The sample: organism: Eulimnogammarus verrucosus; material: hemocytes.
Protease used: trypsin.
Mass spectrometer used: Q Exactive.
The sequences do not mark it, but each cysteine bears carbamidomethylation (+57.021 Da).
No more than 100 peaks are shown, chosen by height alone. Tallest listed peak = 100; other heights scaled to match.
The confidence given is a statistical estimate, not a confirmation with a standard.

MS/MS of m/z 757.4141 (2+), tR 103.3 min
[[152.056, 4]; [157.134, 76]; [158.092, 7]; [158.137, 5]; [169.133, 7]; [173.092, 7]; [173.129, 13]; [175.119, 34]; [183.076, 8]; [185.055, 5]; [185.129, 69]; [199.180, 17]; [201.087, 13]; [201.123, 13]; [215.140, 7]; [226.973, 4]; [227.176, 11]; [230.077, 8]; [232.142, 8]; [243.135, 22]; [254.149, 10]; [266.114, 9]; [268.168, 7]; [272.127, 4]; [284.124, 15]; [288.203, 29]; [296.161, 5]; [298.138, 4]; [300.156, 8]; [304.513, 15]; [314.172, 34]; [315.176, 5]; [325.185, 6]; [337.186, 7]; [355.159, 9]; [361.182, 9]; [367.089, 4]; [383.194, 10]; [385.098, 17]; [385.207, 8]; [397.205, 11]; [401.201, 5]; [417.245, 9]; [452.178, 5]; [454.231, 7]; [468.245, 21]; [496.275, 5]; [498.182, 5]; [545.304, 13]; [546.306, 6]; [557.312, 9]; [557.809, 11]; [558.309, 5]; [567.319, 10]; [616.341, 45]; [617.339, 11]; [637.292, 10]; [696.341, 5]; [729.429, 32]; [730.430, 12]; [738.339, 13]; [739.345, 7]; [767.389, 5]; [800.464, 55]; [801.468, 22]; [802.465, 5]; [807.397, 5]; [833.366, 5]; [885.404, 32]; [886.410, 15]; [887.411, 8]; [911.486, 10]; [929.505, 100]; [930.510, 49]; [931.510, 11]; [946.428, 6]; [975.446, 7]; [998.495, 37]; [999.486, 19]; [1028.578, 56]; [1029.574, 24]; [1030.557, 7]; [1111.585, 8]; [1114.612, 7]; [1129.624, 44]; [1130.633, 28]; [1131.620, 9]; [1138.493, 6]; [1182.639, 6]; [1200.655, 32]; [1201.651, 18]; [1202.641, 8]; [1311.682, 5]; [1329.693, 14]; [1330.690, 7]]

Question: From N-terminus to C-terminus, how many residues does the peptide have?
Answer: A total of 14 residues.

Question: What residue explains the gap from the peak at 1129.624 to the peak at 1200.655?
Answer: Spacing 71.031 -> alanine (A), residue mass 71.037.

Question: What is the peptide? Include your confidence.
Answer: ALEATVEAIAQEIR
Confidence: 0.99

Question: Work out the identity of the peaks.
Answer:
a2: 157.134
y1-NH3: 158.092
a2 isotope: 158.137
internal-AT: 173.092
internal-TV-CO: 173.129
y1: 175.119
internal-EA-H2O: 183.076
b2: 185.129
internal-EA: 201.087
internal-TV: 201.123
internal-LE-CO: 215.140
internal-LE: 243.135
y2: 288.203
b3-H2O: 296.161
internal-VEA: 300.156
b3: 314.172
b3 isotope: 315.176
b4: 385.207
internal-EATV: 401.201
y3: 417.245
b5-H2O: 468.245
y4: 545.304
y4 isotope: 546.306
b6-H2O: 567.319
y5: 616.341
y5 isotope: 617.339
y6: 729.429
y6 isotope: 730.430
b8-H2O: 767.389
y7: 800.464
y7 isotope: 801.468
y7 2nd isotope: 802.465
y8-H2O: 911.486
y8: 929.505
y8 isotope: 930.510
y8 2nd isotope: 931.510
y9: 1028.578
y9 isotope: 1029.574
y10: 1129.624
y10 isotope: 1130.633
y11-H2O: 1182.639
y11: 1200.655
y11 isotope: 1201.651
y12-H2O: 1311.682
y12: 1329.693
y12 isotope: 1330.690

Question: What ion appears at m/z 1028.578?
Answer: m/z 1028.578 corresponds to y9, i.e. the last 9 residues (VEAIAQEIR), charge 1+.

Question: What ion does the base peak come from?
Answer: You are looking at y8 at m/z 929.505, which corresponds to the last 8 residues (EAIAQEIR), charge 1+.